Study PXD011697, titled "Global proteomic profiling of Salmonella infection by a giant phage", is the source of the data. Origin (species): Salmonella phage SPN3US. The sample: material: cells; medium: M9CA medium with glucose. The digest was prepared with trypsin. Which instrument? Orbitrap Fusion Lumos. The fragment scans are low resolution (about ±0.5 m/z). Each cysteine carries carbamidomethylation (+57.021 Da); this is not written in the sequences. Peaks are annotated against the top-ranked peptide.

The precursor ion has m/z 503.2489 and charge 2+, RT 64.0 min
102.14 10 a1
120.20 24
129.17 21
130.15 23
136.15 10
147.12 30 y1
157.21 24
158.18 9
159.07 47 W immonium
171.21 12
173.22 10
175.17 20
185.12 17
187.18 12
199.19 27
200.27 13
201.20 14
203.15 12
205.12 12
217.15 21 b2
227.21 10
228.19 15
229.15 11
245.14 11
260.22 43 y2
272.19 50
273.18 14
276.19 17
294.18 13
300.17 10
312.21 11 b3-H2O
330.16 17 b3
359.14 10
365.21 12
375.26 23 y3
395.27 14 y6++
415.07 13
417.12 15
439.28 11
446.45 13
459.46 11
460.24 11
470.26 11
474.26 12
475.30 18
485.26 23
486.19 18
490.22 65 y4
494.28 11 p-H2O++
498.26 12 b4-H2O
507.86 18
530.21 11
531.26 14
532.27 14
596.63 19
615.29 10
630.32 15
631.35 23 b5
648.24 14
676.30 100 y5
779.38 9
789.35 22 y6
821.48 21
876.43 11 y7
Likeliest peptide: ESLWDDIK
Confidence: 0.99
Mods: none; Elemental formula: C45H68N10O16; Theoretical neutral mass: 1004.4815 Da; Precursor error: +1.8 ppm; Share of listed intensity explained: 39%; Cleavages seen: 7 of 7